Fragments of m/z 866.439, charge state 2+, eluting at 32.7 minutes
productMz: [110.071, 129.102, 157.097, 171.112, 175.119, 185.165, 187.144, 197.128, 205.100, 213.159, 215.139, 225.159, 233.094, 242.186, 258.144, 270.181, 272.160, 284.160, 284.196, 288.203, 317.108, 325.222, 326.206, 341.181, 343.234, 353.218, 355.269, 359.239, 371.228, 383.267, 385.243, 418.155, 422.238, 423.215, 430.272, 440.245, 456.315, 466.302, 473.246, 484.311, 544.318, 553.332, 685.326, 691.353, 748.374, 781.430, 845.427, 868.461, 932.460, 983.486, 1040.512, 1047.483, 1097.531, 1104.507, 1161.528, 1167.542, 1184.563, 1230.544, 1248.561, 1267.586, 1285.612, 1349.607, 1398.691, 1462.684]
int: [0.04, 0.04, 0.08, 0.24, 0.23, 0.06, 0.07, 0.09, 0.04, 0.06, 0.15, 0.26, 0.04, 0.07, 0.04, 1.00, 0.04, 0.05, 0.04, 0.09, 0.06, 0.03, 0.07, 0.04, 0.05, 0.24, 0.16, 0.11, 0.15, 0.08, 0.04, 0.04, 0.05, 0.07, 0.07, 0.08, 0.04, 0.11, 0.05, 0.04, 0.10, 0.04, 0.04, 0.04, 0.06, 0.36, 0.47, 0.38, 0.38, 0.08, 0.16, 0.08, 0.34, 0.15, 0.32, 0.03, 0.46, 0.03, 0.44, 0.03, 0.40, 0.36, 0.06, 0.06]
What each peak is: y1 at 175.119, y2 at 288.203, y3 at 359.239, y4 at 430.272, y5 at 544.318, y6 at 691.353, y7 at 748.374, y8 at 845.427, y9 at 932.460, y10 at 1047.483, y11 at 1104.507, y12 at 1161.528, y13 at 1248.561, y14 at 1349.607, y15 at 1462.684, b2 at 171.112, b3 at 270.181, b4 at 383.267, b5 at 484.311, y8-CH4SO at 781.430, y9-CH4SO at 868.461, y10-CH4SO at 983.486, y11-CH4SO at 1040.512, y12-CH4SO at 1097.531, y13-CH4SO at 1184.563, y13-H2O at 1230.544, y14-CH4SO at 1285.612, y15-CH4SO at 1398.691, b5-H2O at 466.302, b6-H2O at 553.332, a3 at 242.186, a4 at 355.269, a5 at 456.315, internal GV-CO at 129.102, internal GV at 157.097, internal VL-CO at 185.165, internal LT-CO at 187.144, internal LT-H2O at 197.128, internal VL at 213.159, internal LT at 215.139, internal SGGD at 317.108, internal GVLT at 371.228
Match: IGVLTSGGDSPGM[+15.9949]NAAIR (confidence 99%)
Formula: C71H122N22O26S
Monoisotopic mass: 1730.8621 Da
Matched intensity: 85%
Bond coverage: 16 of 17
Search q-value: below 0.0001
Measured neutral mass: 1730.863 Da
Order not shown by the fragments: I1-G2

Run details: Digestion was done with trypsin. The measurements used Q Exactive as the mass spectrometer and HCD for fragmentation.